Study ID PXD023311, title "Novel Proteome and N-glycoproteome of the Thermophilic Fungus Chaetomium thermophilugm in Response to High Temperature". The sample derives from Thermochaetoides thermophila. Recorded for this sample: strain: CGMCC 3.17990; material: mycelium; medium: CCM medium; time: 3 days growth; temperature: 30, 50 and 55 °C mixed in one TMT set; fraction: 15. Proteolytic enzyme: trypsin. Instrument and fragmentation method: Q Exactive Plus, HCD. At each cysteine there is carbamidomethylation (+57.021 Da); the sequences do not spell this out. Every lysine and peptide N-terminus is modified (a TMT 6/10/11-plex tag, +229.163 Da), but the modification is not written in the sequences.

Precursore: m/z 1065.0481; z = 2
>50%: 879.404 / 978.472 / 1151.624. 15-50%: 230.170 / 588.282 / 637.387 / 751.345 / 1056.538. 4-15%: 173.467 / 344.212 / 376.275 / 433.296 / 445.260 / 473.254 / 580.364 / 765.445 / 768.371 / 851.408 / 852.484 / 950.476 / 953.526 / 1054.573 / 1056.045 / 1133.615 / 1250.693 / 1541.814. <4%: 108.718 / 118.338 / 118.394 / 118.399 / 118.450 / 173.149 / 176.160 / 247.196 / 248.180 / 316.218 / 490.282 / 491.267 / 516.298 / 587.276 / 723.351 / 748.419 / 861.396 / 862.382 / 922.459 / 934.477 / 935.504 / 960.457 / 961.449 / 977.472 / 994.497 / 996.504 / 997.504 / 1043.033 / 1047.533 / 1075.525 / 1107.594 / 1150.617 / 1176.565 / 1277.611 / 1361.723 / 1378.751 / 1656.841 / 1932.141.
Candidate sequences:
1. NEDYQVPTTSQGFGK | very high
Modified residues: only the fixed ones; Molecular formula: C88[13C]8H147N21[15N]2O31; Precursor mass error: -1.2 ppm; Intensity explained: 90%; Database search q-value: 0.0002; Protein's organism: Chaetomium thermophilum; Observed mass: 2128.082 Da; Residues the ladder does not order: none
Assigned peaks: intact tag = 230.17, a1 = 316.22, b1 = 344.21, y1 = 376.28, y2 = 433.30, a2 = 445.26, b2 = 473.25, y3 = 580.36, b3 = 588.28, y4 = 637.39, a4 = 723.35, y5-NH3 = 748.42, b4 = 751.35, y5 = 765.45, a5 = 851.41, y6 = 852.48, b5-H2O = 861.40, b5-NH3 = 862.38, b5 = 879.40, a6 = 950.48, y7 = 953.53, b6-H2O = 960.46, b6-NH3 = 961.45, b6 = 978.47, a7 = 1047.53, y8 = 1054.57, p-H2O^2+ = 1056.05, p-NH3^2+ = 1056.54, b7 = 1075.53, y9-H2O = 1133.62, y9 = 1151.62, b8 = 1176.57, y10 = 1250.69, b9 = 1277.61, y11-NH3 = 1361.72, y11 = 1378.75, y12 = 1541.81, y13 = 1656.84